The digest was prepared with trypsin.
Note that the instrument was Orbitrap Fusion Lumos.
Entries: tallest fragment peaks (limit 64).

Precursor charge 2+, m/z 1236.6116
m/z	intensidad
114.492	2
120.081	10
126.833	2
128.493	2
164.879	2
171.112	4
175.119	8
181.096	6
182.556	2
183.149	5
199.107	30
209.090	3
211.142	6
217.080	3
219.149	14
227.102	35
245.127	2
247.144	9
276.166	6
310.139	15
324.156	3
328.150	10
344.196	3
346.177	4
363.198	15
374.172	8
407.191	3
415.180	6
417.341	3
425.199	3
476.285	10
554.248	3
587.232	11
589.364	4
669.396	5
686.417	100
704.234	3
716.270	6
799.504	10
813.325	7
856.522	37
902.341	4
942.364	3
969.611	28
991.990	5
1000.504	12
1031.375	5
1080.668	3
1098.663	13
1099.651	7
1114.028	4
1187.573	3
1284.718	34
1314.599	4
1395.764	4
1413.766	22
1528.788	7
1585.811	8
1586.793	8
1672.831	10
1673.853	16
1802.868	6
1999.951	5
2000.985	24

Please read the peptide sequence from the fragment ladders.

The precursor appears at m/z 1236.6116 with charge 2+; its neutral mass is 2471.209 Da.

y-ion series, C-terminus onward, starting at 19.018 (water plus a proton):
y1 175.119: +156.101 = R
y2 276.166: +101.047 = T
y3 363.198: +87.032 = S
y4 476.285: +113.087 = L/I
y5 589.364: +113.079 = L/I
y6 686.417: +97.053 = P
y7 799.504: +113.087 = L/I
y8 856.522: +57.018 = G
y9 969.611: +113.089 = L/I
y10 1098.663: +129.052 = E
y12 1284.718: +186.055 = a gap consistent with A + D, or E + G
y13 1413.766: +129.048 = E
y14 1528.788: +115.022 = D
y15 1585.811: +57.023 = G
y16 1672.831: +87.020 = S
Last y ion to MH+: 799.38 = an unassigned stretch

b ladder (N-terminus first), start = proton (1.007):
b2 247.144: +246.137 = a gap consistent with F + V
b3 344.196: +97.052 = P

Given the precursor mass, the b ion at 344.196 and the y ion at 1672.831 break bonds that are 456.20 apart: an unassigned stretch

From these steps alone: <246.137>P<456.20>SGDE<186.055>ELGLPLLSTR. Leu and Ile weigh the same, so both are written L.

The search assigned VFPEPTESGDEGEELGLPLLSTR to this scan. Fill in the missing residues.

246.137: VF, 246.137 by calculation
456.20: EPTE, 456.186 by calculation
186.055: GE, 186.064 by calculation
The peptide's calculated mass is 2471.207 Da.

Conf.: 0.99
Marked peaks:
175.119	y1+
276.166	y2+
363.198	y3+
476.285	y4+
589.364	y5+
686.417	y6+
799.504	y7+
856.522	y8+
969.611	y9+
1098.663	y10+
1284.718	y12+
1413.766	y13+
1528.788	y14+
1585.811	y15+
1672.831	y16+
1999.951	y19+
1000.504	y19++
247.144	b2+
344.196	b3+
346.177	y3-NH3+
669.396	y6-NH3+
1395.764	y13-H2O+
991.990	y19-NH3++
219.149	a2+
171.112	internal-LG
181.096	internal-PT-H2O
183.149	internal-LP-CO
199.107	internal-PT
209.090	internal-PE-H2O
211.142	internal-LP
217.080	internal-ES
227.102	internal-PE
245.127	internal-FP
310.139	internal-EPT-H2O
324.156	internal-PEP
328.150	internal-EPT
374.172	internal-FPE
415.180	internal-PTES
554.248	internal-PEPTE
587.232	internal-PTESGD
120.081	imm. F